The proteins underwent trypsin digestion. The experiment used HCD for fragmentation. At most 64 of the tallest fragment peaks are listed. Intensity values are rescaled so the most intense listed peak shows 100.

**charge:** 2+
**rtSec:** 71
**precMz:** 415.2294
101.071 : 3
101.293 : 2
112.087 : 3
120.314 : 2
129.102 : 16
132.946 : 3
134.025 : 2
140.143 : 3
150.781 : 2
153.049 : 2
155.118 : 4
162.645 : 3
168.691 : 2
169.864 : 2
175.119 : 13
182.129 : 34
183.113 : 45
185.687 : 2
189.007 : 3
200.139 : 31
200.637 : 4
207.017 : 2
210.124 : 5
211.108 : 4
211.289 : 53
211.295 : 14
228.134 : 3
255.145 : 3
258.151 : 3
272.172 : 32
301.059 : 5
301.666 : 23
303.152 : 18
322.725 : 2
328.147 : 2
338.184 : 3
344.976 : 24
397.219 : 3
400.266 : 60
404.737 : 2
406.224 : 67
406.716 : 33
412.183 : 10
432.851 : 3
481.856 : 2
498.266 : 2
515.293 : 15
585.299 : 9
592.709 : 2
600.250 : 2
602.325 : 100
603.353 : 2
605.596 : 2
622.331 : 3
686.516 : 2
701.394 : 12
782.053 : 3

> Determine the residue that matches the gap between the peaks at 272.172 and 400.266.
The distance between the peaks is 128.094, which fits the residue mass of lysine (K), 128.095.

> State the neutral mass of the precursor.
Evaluating 2 × (m/z − 1.00728) gives 828.444 Da.

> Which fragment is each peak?
175.12 y1
272.17 y2
400.27 y3
515.29 y4
258.15 y4++
602.33 y5
301.67 y5++
701.39 y6
228.13 b2
255.15 y2-NH3
498.27 y4-NH3
585.30 y5-NH3
210.12 b2-H2O
211.11 b2-NH3
412.18 b4-H2O
101.07 a1
200.14 a2
406.22 precursor-H2O++
406.72 precursor-NH3++
112.09 imm R-NH3

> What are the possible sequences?
QVSDKPR (prob. 99%)

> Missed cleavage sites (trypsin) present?
No missed sites.

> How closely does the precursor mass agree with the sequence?
The m/z should be 415.2300 in theory, so the error is -1.3 ppm.

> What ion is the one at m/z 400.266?
At m/z 400.266 the ion is y3, which denotes the last 3 residues (KPR), charge 1+.

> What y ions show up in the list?
y1, y2, y3, y4, y5 and y6.